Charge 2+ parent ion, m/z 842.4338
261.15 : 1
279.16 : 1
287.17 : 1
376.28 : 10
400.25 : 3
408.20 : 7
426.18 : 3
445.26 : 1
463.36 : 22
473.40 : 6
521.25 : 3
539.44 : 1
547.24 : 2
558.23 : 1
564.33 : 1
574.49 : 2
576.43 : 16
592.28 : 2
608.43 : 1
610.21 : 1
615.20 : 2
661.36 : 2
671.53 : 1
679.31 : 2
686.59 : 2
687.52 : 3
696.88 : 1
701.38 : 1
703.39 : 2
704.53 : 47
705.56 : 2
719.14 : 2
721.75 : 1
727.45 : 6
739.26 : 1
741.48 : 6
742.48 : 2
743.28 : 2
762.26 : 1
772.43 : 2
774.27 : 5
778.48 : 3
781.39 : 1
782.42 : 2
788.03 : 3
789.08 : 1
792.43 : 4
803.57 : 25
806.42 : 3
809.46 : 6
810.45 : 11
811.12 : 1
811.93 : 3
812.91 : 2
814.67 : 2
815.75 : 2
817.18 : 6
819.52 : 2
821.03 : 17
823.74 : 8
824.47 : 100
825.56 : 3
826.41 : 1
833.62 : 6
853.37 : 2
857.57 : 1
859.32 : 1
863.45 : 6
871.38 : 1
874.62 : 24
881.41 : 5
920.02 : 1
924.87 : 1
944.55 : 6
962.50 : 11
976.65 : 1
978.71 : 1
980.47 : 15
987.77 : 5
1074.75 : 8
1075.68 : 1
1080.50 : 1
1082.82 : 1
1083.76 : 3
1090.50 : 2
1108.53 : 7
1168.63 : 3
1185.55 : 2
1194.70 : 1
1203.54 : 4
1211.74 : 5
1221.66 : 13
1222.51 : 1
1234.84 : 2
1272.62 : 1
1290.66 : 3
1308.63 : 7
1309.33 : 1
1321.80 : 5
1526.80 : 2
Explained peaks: y4 (704.53), y5 (803.57), y6 (874.62), y2 (463.36), y3 (576.43), b9 (980.47), b11 (1221.66), b9-H2O (962.50), b7 (810.45), y1 (376.28), y8 (1074.75), b12 (1308.63), b10 (1108.53), precursor-H2O²⁺ (833.62), b8-H2O (863.45), y11²⁺ (741.48), y7 (987.77), b8 (881.41), y10 (1321.80), b11-H2O (1203.54), b12-H2O (1290.66), y4-NH3 (687.52), b10-H2O (1090.50), b5-H2O (592.28), y4+i (705.56), b11+i (1222.51), y8+i (1075.68)
Sequences that fit:
#1 TTC(cam)SC(cam)SLAVQLSK(tmt), 0.99
Mods: carbamidomethylation on C3, carbamidomethylation on C5 and a TMT 6/10/11-plex tag on K13; Intensity explained: 48%; From protein: ATPase GET3 (GET3, O43681); Protein positions: 51-63; Species: Homo sapiens; Neutral mass: 1682.853 Da

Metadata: Sample species: Homo sapiens. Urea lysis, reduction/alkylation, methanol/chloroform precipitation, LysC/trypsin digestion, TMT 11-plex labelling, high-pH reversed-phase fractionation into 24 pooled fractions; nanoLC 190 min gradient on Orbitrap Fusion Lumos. Recorded for this sample: run type: fraction series; strain: Jurkat; material: cells; health: T-cell acute lymphoblastic leukemia cell line; time: 4 hours; tmt channels: vehicle (DMSO) x3, ALV1 1 µM, ALV2 1 µM; fraction: 22. The proteins underwent trypsin digestion. The peptide ions were fragmented by CID; the mass spectrometer was Orbitrap Fusion Lumos. Low-resolution MS/MS; allow 0.5 m/z on fragment masses.